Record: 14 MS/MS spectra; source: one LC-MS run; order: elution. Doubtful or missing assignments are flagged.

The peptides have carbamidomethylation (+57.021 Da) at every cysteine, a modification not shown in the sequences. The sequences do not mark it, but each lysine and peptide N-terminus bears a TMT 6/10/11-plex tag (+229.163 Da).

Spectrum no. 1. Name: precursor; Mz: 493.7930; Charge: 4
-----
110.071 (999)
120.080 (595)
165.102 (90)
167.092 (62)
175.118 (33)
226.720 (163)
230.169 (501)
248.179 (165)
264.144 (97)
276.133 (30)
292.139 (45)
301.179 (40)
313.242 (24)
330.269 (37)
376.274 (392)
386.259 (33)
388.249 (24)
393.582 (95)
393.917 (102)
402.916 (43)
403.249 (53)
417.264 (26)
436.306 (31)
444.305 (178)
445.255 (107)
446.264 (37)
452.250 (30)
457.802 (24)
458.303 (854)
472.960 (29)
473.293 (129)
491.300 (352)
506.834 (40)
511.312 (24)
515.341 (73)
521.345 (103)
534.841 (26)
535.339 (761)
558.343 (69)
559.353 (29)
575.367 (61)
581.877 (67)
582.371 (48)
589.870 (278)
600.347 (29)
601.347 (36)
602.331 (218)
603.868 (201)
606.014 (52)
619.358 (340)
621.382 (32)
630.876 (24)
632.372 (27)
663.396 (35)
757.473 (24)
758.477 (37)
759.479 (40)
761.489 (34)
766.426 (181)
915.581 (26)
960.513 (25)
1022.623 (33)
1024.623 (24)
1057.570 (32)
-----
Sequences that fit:
1. GGTIKPGHFQDK	very high
Elemental formula: C81[13C]12H149N20[15N]3O23
Precursor error: -4.1 ppm
Precursor neutral mass: 1971.143 Da
Order not fixed by the main ion series: G1-T3
Ions assigned:
110.071 immonium H
120.080 immonium F
230.169 whole tag
276.133 internal FQ
292.139 internal PGH
301.179 y3-H2O^2
376.274 y1
402.916 b8^3
403.249 b8^3+i
417.264 a3
445.255 b3
446.264 b3+i
452.250 y5^2
458.303 b5^2
473.293 y2-H2O
491.300 y2
506.834 b6^2
535.339 b7^2
558.343 b4
559.353 b4+i
601.347 y3-H2O
602.331 y3-NH3
603.868 b8^2
619.358 y3
766.426 y4
960.513 y6

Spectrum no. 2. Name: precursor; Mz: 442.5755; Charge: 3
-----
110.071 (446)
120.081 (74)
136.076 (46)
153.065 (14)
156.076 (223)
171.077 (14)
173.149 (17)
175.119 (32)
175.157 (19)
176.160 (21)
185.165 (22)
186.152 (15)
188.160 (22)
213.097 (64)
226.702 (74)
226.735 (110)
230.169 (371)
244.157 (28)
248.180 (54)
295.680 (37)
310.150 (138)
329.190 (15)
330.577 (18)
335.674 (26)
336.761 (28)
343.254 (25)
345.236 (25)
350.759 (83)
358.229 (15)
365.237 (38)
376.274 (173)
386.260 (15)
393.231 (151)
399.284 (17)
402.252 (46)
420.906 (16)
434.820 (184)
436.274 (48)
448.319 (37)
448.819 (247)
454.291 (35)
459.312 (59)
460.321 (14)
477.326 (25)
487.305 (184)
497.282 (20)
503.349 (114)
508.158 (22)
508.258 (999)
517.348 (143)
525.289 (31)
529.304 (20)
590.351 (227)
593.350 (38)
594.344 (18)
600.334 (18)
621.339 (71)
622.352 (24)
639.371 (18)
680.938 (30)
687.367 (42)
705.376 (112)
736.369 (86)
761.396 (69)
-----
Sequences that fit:
1. YDIDMT[Dehydrated]K	high
Elemental formula: C54[13C]8H98N10[15N]2O17S
Precursor error: -4.2 ppm
Precursor neutral mass: 1324.705 Da
Order not fixed by the main ion series: none
Ions assigned:
136.076 immonium Y
230.169 whole tag
295.680 y3^2
365.237 a1
376.274 y1
393.231 b1
459.312 y2
460.321 y2+i
508.258 b2
590.351 y3
593.350 a3
594.344 a3+i
621.339 b3
622.352 b3+i
687.367 y4-H2O
705.376 y4
736.369 b4

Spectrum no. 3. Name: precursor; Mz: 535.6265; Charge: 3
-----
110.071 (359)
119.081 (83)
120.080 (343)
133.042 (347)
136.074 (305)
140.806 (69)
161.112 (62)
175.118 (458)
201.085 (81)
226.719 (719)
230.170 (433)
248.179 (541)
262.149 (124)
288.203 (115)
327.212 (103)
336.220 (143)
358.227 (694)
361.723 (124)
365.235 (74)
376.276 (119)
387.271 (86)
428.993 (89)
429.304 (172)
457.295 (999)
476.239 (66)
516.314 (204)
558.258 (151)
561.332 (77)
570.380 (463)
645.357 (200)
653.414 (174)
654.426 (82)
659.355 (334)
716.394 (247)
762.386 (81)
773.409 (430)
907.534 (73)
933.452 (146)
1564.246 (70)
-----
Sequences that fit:
1. QVLTCGAEEVIR with an M+1 precursor	very high
Elemental formula: C65[13C]4H119N18[15N]O22S
Precursor neutral mass: 1603.858 Da (M+1 peak)
Order not fixed by the main ion series: none
Ions assigned:
133.042 immonium C(cam)
175.118 y1
201.085 internal AE
230.170 whole tag
288.203 y2
358.227 b1
387.271 y3
429.304 a2
457.295 b2
516.314 y4
570.380 b3
645.357 y5
653.414 b4-H2O
654.426 b4-H2O+i
716.394 y6
773.409 y7
933.452 y8

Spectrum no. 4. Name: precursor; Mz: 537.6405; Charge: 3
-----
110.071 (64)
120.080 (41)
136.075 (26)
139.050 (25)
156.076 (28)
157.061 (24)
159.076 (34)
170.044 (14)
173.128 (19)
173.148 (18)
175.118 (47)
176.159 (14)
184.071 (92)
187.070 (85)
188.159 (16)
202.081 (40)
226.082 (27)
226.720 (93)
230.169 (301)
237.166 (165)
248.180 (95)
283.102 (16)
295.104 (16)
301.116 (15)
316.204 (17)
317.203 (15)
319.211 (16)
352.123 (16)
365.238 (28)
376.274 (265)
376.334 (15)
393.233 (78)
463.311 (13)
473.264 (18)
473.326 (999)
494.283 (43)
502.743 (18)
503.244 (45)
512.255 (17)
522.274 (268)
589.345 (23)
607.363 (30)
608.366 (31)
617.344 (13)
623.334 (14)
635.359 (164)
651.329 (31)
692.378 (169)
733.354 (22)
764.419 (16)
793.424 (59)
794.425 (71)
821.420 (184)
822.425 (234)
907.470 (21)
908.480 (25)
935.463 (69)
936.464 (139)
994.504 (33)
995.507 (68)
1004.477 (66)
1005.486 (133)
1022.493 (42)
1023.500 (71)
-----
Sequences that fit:
1. YEIGENSIPK with an M+3 precursor	very high
Elemental formula: C67[13C]8H120N14[15N]2O22
Precursor neutral mass: 1609.900 Da (M+3 peak)
Order not fixed by the main ion series: none
Ions assigned:
136.075 immonium Y
159.076 internal GE-CO
184.071 internal NS-H2O
187.070 internal GE
202.081 internal NS
230.169 whole tag
237.166 y2^2
283.102 internal GEN-H2O
301.116 internal GEN
365.238 a1
376.274 y1
393.233 b1
473.326 y2
494.283 a2
522.274 b2
607.363 a3
608.366 a3+i
617.344 b3-H2O
635.359 b3
692.378 b4
793.424 a5
794.425 a5+i
821.420 b5
822.425 b5+i
907.470 a6
908.480 a6+i
935.463 b6
936.464 b6+i
994.504 a7
995.507 a7+i
1004.477 b7-H2O
1005.486 b7-H2O+i
1022.493 b7
1023.500 b7+i

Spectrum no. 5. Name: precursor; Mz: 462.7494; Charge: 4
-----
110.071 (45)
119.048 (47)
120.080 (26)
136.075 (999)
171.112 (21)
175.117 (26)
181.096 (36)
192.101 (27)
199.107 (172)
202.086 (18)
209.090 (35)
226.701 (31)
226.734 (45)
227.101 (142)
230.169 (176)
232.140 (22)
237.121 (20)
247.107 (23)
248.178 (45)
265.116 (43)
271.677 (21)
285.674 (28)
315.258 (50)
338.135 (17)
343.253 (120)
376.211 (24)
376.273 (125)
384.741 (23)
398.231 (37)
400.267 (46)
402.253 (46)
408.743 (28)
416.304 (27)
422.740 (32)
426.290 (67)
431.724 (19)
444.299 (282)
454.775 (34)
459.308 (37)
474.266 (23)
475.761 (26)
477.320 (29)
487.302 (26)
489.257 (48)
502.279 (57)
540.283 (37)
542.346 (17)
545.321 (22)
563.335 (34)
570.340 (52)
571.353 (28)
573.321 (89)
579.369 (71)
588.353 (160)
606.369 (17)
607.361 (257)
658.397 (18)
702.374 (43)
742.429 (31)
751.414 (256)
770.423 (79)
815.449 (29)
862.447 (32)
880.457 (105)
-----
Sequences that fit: no confident match
Precursor neutral mass: 1846.968 Da

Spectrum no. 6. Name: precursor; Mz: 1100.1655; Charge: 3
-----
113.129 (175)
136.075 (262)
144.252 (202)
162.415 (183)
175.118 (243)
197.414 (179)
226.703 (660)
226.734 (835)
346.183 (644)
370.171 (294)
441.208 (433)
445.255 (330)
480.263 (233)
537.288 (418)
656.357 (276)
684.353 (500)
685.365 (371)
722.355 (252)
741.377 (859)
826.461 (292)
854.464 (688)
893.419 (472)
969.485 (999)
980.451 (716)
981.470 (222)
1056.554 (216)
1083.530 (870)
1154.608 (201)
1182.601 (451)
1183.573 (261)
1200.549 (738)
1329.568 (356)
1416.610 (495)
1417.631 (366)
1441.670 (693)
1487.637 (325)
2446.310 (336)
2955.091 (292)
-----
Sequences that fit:
1. SYGFGIDNVGSDPSANASEGYSGNYNVGNR with an M+1 precursor	very high
Elemental formula: C137[13C]4H206N39[15N]O52
Precursor neutral mass: 3297.475 Da (M+1 peak)
Order not fixed by the main ion series: S1-Y2, G10-D12, P13-N16, G20-Y21, G23-N24, Y25-N26, G28-N29
Ions assigned:
136.075 immonium Y
175.118 y1
346.183 y3
370.171 internal PSAN
441.208 internal PSANA
445.255 y4
480.263 b2
537.288 b3
656.357 a4
684.353 b4
685.365 b4+i
722.355 y6
741.377 b5
826.461 a6
854.464 b6
893.419 y8
969.485 b7
980.451 y9
981.470 y9+i
1083.530 b8
1154.608 a9
1182.601 b9
1200.549 y11
1329.568 y12
1416.610 y13
1417.631 y13+i
1441.670 b12
1487.637 y14

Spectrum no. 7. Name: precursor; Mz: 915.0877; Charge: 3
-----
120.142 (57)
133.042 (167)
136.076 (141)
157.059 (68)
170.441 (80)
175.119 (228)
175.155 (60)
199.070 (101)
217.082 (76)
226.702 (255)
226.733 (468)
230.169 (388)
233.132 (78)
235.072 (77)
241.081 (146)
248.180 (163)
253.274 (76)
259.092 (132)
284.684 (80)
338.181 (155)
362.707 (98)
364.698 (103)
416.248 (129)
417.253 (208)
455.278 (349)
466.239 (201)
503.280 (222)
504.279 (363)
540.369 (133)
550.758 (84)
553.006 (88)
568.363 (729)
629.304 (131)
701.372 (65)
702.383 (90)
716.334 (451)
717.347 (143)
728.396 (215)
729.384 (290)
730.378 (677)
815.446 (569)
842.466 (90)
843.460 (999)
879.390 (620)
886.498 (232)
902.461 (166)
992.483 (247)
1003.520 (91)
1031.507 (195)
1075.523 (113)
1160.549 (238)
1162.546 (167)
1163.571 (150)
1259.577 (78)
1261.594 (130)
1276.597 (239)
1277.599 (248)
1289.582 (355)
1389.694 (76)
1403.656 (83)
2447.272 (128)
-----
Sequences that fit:
1. GPAICSSEEELNSM[Oxidation]IYSYQYR with an M+1 precursor	very high
Elemental formula: C115[13C]4H181N28[15N]O41S2
Precursor neutral mass: 2742.241 Da (M+1 peak)
Order not fixed by the main ion series: G1-A3, L11-M14
Ions assigned:
133.042 immonium C(cam)
136.076 immonium Y
175.119 y1
230.169 whole tag
338.181 y2
455.278 b3
466.239 y3
540.369 a4
568.363 b4
629.304 y4
716.334 y5
717.347 y5+i
728.396 b5
879.390 y6
902.461 b7
992.483 y7
1031.507 b8
1075.523 y8-CH4SO
1160.549 b9
1162.546 y9-CH4SO
1261.594 a10
1276.597 y10-CH4SO
1277.599 y10-CH4SO+i
1289.582 b10
1389.694 y11-CH4SO

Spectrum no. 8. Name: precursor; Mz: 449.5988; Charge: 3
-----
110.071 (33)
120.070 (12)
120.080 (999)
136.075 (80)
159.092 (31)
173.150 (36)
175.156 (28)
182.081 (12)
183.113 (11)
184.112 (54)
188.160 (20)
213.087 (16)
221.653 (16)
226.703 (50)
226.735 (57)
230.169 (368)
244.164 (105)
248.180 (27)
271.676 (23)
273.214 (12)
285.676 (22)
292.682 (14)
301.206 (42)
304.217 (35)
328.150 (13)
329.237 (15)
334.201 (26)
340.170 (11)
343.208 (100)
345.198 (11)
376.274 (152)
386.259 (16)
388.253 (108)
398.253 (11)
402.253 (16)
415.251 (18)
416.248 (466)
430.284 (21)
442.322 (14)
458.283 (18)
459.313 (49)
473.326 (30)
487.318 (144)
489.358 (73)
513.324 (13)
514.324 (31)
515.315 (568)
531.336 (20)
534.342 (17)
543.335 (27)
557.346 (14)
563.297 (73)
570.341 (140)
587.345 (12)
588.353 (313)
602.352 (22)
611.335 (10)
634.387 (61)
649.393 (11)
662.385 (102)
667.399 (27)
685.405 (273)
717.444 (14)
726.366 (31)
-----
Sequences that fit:
1. WVFPET[Dehydrated]K	high
Elemental formula: C61[13C]8H101N11[15N]2O14
Precursor error: -4.0 ppm
Precursor neutral mass: 1345.775 Da
Order not fixed by the main ion series: none
Ions assigned:
120.080 immonium F
159.092 immonium W
213.087 internal ET[Dehydrated]
230.169 whole tag
285.676 y3-H2O^2
334.201 y4-H2O^2
343.208 y4^2
376.274 y1
388.253 a1
416.248 b1
459.313 y2
487.318 a2
515.315 b2
570.341 y3-H2O
588.353 y3
634.387 a3
662.385 b3
667.399 y4-H2O
685.405 y4

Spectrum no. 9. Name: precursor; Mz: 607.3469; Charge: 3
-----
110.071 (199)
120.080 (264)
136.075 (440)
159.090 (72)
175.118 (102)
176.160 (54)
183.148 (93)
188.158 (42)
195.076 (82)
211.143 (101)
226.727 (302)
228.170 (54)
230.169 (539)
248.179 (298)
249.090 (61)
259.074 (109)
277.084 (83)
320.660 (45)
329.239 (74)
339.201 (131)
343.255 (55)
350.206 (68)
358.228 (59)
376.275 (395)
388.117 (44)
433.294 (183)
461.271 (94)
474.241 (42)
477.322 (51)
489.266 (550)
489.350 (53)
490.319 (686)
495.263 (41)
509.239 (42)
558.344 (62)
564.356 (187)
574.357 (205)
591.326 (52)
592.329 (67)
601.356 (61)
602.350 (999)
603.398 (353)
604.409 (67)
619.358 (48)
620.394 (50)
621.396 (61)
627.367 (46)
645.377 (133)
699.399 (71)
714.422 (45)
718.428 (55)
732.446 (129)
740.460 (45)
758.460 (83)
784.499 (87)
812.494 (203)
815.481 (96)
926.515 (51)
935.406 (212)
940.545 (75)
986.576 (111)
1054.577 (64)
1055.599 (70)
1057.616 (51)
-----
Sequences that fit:
1. AGMIPLQM[Oxidation]ELGGK with an M+1 precursor	very high
Elemental formula: C74[13C]8H141N17[15N]2O22S2
Precursor neutral mass: 1819.019 Da (M+1 peak)
Order not fixed by the main ion series: A1-G2
Ions assigned:
183.148 internal IP-CO
211.143 internal IP
230.169 whole tag
249.090 internal M[Oxidation]E-CO
259.074 internal M[Oxidation]E-H2O
277.084 internal M[Oxidation]E
339.201 internal PLQ
358.228 b2
376.275 y1
433.294 y2
461.271 a3
489.266 b3
490.319 y3
495.263 y7-H2O^2
574.357 a4
602.350 b4
603.398 y4
604.409 y4+i
699.399 b5
714.422 y5-H2O
732.446 y5
784.499 a6
812.494 b6
815.481 y6-CH4SO
940.545 b7

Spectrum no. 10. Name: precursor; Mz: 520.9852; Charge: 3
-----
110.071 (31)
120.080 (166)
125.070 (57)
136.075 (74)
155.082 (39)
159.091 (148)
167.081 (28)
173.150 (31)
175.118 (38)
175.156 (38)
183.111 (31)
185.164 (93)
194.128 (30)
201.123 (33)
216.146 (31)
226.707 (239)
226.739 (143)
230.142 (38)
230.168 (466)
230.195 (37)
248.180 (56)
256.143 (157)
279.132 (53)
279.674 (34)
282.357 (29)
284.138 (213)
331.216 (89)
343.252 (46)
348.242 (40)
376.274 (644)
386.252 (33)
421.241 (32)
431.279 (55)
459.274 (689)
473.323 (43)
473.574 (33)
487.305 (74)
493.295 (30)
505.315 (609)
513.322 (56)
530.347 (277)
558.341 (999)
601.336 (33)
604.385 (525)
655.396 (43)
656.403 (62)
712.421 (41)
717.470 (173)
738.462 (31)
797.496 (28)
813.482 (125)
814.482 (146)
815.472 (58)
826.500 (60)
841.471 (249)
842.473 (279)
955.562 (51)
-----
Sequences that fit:
1. TQVPWLVEK with an M+3 precursor	very high
Elemental formula: C68[13C]8H122N14[15N]2O18
Precursor neutral mass: 1559.934 Da (M+3 peak)
Order not fixed by the main ion series: none
Ions assigned:
159.091 immonium W
230.168 whole tag
256.143 internal PW-CO
284.138 internal PW
331.216 b1
376.274 y1
431.279 a2
459.274 b2
487.305 y2-H2O
505.315 y2
530.347 a3
558.341 b3
604.385 y3
655.396 b4
656.403 b4+i
717.470 y4
813.482 a5
814.482 a5+i
815.472 a5+2i
841.471 b5
842.473 b5+i

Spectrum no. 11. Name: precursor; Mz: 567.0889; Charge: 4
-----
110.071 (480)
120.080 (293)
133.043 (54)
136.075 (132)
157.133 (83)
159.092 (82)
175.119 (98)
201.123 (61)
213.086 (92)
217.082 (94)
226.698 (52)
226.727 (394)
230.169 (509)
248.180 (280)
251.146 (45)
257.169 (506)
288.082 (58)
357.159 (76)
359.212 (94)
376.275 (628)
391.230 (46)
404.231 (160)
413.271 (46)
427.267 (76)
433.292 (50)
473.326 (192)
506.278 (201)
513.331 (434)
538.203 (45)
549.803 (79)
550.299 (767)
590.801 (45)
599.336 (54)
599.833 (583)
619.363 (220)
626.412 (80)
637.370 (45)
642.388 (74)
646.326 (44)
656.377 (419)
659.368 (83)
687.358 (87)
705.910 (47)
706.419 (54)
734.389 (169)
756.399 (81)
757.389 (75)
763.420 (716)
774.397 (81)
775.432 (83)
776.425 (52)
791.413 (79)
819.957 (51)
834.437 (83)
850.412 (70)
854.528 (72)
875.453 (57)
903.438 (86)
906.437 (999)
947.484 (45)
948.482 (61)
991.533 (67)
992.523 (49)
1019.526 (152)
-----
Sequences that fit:
1. KHEMDVLVDLLHK with an M+1 precursor	very high
Elemental formula: C94[13C]12H177N22[15N]3O26S
Precursor neutral mass: 2264.326 Da (M+1 peak)
Order not fixed by the main ion series: K1-E3, M4-D5
Ions assigned:
110.071 immonium H
230.169 whole tag
251.146 internal LH
257.169 y2^2
376.275 y1
427.267 b3^2
513.331 y2
550.299 b5^2
599.833 b6^2
626.412 y3
656.377 b7^2
705.910 b8^2
706.419 y10^2
763.420 b9^2
819.957 b10^2
854.528 y5

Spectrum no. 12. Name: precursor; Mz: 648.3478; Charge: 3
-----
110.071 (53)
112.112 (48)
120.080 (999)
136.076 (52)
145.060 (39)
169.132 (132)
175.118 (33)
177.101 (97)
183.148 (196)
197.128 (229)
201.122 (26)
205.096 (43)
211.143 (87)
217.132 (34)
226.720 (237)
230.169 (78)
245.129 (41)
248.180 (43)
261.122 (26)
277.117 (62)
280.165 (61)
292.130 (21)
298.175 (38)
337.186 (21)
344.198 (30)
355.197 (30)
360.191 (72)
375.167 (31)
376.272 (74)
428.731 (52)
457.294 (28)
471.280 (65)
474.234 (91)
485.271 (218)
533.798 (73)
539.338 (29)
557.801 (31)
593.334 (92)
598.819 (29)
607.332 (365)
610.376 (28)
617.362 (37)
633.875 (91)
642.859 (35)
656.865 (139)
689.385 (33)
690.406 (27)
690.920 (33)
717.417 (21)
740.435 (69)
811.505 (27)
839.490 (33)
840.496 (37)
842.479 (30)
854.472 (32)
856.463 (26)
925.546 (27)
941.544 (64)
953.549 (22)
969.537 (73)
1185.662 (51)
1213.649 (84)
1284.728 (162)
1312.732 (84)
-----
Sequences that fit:
1. VPSGHFAAVTDVTWAR	very low
2. DAIEAVLLMIENPER with an M+1 precursor	very low
3. DAIEAVLLMIEN[Deamidated]PER	very low
Precursor neutral mass: 1942.022 Da
Ions assigned (top candidate):
110.071 immonium H
120.080 immonium F
175.118 y1
230.169 whole tag
474.234 y8^2
598.819 b10^2
689.385 b5-H2O
854.472 b6
925.546 b7

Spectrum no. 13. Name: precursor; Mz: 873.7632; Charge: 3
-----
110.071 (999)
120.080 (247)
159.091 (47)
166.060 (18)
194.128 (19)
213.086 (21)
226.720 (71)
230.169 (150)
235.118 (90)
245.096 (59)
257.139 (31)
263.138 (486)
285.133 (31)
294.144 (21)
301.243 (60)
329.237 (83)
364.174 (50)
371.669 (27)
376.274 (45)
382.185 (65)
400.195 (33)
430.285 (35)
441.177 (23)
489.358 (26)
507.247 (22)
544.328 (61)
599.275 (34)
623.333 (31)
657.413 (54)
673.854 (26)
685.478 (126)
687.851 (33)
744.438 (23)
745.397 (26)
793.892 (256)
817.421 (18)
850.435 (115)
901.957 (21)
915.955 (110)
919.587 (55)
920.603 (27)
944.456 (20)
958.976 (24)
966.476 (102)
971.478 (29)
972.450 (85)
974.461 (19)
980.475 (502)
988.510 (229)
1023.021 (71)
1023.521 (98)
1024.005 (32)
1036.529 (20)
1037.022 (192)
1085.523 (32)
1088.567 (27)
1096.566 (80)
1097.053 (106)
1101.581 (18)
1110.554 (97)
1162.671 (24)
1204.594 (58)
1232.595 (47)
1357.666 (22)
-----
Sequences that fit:
1. VTNLSEDTREPDLMELFHPF	very high
Elemental formula: C114[13C]4H180N27[15N]O37S
Precursor error: -8.1 ppm
Precursor neutral mass: 2618.268 Da
Order not fixed by the main ion series: E6-D7, T8-R9, P11-D12, P19-F20
Ions assigned:
110.071 immonium H
120.080 immonium F
213.086 internal PD
230.169 whole tag
235.118 internal HP
257.139 internal FH-CO
263.138 y2
285.133 internal FH
301.243 a1
329.237 b1
382.185 y3-H2O
400.195 y3
430.285 b2
544.328 b3
623.333 b9^2
657.413 b4
687.851 b10^2
744.438 b5
793.892 b12^2
850.435 b13^2
915.955 b14^2
971.478 b7-NH3
980.475 b15^2
988.510 b7
1037.022 b16^2
1110.554 b17^2
1357.666 b10-NH3

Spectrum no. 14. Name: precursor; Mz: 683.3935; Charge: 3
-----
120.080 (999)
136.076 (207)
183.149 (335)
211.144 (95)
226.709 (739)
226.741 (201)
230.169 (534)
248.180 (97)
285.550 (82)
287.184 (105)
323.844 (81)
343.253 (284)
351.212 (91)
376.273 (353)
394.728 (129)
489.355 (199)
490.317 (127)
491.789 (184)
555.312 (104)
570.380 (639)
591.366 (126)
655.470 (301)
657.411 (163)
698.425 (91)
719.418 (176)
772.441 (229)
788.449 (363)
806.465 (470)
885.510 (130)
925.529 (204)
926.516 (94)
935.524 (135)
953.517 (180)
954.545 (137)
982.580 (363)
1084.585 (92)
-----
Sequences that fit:
1. LFTQSFLPLDGE[Dehydrated]IK	high
Elemental formula: C92[13C]8H156N18[15N]2O25
Precursor error: -8.4 ppm
Precursor neutral mass: 2047.159 Da
Order not fixed by the main ion series: G11-E12
Ions assigned:
120.080 immonium F
183.149 internal LP-CO
211.144 internal LP
230.169 whole tag
343.253 b1
376.273 y1
489.355 y2
490.317 b2
491.789 y7^2
591.366 b3
657.411 y4
719.418 b4
772.441 y5
788.449 b5-H2O
806.465 b5
885.510 y6
925.529 a6
935.524 b6-H2O
953.517 b6
982.580 y7

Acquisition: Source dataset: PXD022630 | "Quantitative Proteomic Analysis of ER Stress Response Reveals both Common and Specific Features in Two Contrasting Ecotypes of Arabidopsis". Species: Arabidopsis thaliana. Conditions of this sample: material: whole seedlings. Proteolytic enzyme: trypsin. Spectra from Q Exactive, fragmentation method HCD.